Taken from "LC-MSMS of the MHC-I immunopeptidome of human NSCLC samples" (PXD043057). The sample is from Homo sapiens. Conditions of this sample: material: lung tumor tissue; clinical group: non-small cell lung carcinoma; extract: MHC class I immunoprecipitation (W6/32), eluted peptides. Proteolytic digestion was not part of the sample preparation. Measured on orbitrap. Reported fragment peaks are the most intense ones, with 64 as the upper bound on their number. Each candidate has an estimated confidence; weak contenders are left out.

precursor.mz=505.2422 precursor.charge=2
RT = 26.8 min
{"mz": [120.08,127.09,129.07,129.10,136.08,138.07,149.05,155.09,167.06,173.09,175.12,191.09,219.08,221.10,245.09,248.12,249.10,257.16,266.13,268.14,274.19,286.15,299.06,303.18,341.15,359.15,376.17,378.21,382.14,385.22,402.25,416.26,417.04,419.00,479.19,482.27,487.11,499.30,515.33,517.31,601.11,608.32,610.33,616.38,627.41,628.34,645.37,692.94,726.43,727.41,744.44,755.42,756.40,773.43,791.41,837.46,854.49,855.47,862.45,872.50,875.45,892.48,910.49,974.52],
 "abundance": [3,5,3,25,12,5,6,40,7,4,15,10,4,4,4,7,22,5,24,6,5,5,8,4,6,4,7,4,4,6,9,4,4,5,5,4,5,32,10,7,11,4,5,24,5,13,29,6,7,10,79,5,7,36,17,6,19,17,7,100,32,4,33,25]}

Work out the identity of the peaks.
y1 175.12 | y2 303.18 | y3 402.25 | y4 499.30 | y5 628.34 | y6 791.41 | y7 862.45 | b2 219.08 | b3 382.14 | y2-NH3 286.15 | y3-NH3 385.22 | y4-NH3 482.27 | y5-H2O 610.33 | a2 191.09 | imm(Y) 136.08

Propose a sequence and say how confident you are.
M(ox)AYEPVQR
Confidence: confident

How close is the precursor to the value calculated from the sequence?
The error is 0.0 ppm relative to the theoretical m/z of 505.2422.

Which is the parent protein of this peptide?
Tyrosine-protein kinase JAK3 (JAK3, P52333), residues 760 to 767.

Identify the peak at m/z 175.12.
The ion y1 accounts for m/z 175.12: the last residue (R), charge 1+.

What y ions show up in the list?
y1, y2, y3, y4, y5, y6 and y7.